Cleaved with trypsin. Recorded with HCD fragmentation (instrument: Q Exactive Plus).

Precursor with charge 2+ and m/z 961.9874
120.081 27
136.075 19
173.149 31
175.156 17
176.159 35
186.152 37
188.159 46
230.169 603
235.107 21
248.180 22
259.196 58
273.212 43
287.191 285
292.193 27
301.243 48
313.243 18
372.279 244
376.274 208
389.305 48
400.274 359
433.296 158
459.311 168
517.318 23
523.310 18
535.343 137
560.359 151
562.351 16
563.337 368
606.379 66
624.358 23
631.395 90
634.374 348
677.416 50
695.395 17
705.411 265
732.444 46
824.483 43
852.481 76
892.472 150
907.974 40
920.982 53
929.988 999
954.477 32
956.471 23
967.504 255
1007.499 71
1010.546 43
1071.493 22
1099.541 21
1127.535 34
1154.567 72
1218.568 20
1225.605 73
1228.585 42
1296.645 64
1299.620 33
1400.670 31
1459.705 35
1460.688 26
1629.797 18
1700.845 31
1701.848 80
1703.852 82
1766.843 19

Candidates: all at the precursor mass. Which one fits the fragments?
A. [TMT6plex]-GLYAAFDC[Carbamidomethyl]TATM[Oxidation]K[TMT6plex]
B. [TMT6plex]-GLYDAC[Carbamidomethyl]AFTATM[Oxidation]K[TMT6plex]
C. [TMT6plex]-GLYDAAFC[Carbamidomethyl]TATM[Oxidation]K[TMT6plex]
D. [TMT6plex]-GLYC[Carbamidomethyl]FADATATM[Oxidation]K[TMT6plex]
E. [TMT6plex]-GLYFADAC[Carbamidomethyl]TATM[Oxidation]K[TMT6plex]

A. The number of matched b and y ions is 18 for A, 11 for B, 13 for C, 11 for D and 13 for E.

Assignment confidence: 0.99
What each peak is: 120.081: immonium F, 136.075: immonium Y, 230.169: tag ion, 235.107: int(YA), 259.196: a(1), 287.191: b(1), 372.279: a(2), 376.274: y(1), 400.274: b(2), 459.311: y(2)-CH4SO, 523.310: y(2), 535.343: a(3), 560.359: y(3)-CH4SO, 563.337: b(3), 606.379: a(4), 624.358: y(3), 631.395: y(4)-CH4SO, 634.374: b(4), 677.416: a(5), 695.395: y(4), 705.411: b(5), 732.444: y(5)-CH4SO, 824.483: a(6), 852.481: b(6), 892.472: y(6)-CH4SO, 929.988: p-CH4SO++, 956.471: y(6), 967.504: b(7), 1007.499: y(7)-CH4SO, 1071.493: y(7), 1099.541: a(8), 1127.535: b(8), 1154.567: y(8)-CH4SO, 1218.568: y(8), 1225.605: y(9)-CH4SO, 1228.585: b(9), 1296.645: y(10)-CH4SO, 1299.620: b(10), 1400.670: b(11), 1459.705: y(11)-CH4SO